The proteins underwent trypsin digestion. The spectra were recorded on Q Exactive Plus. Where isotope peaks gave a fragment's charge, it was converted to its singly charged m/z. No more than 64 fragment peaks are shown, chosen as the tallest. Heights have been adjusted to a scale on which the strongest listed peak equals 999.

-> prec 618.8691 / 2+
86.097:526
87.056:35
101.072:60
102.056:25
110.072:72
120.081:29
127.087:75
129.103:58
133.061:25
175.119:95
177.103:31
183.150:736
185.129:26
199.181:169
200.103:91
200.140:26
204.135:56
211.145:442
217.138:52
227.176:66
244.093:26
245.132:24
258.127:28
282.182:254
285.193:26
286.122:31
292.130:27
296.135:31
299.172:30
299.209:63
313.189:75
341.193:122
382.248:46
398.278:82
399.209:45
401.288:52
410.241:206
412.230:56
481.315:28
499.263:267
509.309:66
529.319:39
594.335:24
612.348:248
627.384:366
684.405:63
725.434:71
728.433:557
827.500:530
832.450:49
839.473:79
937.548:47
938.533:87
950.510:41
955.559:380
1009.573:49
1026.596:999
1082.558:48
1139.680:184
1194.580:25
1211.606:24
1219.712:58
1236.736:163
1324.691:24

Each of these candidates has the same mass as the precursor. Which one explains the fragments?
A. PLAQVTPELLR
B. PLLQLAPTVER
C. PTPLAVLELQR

Choose A, PLAQVTPELLR. How many b and y ions match? 12 for A, 4 for B and 2 for C.

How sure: firm
Ions assigned: [(86.10, "imm L/I"), (101.07, "imm Q"), (102.06, "imm E"), (175.12, "y1"), (183.15, "a2"), (185.13, "int LA"), (199.18, "int LL-CO"), (200.10, "int AQ"), (211.15, "b2"), (227.18, "int LL"), (282.18, "b3"), (299.17, "int AQV"), (313.19, "int LAQ"), (382.25, "a4"), (401.29, "y3"), (410.24, "b4"), (481.32, "a5"), (509.31, "b5"), (627.38, "y5"), (728.43, "y6"), (827.50, "y7"), (937.55, "y8-H2O"), (938.53, "y8-NH3"), (955.56, "y8"), (1009.57, "y9-NH3"), (1026.60, "y9"), (1139.68, "y10"), (1236.74, "precursor")]